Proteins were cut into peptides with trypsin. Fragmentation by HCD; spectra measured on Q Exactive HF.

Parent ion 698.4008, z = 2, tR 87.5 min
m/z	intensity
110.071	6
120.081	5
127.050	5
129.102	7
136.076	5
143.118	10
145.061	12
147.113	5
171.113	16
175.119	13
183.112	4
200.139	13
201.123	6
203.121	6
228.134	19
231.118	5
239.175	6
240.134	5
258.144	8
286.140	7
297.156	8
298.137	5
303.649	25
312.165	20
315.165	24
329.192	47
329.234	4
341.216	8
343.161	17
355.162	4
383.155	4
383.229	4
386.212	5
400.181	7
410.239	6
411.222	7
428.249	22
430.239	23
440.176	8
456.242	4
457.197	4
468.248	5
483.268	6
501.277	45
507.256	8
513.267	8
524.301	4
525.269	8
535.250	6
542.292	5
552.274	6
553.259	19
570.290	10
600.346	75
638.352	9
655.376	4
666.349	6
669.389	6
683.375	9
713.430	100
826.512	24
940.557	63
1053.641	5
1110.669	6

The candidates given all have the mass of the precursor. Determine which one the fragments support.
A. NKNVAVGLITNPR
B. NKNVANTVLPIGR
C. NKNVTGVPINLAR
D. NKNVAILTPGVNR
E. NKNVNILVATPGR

Which one? E, NKNVNILVATPGR. b and y ions with a match: 6 for A, 2 for B, 2 for C, 2 for D and 8 for E.

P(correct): 85%
Fragment matches: 143.118 -> int(VA-CO), 171.113 -> int(VA), 175.119 -> y(1), 200.139 -> int(NI-CO), 228.134 -> int(NI), 312.165 -> y(3)-NH3, 329.192 -> y(3), 341.216 -> int(NIL), 430.239 -> y(4), 483.268 -> y(5)-H2O, 501.277 -> y(5), 600.346 -> y(6), 666.349 -> b(6)-NH3, 713.430 -> y(7), 826.512 -> y(8), 940.557 -> y(9)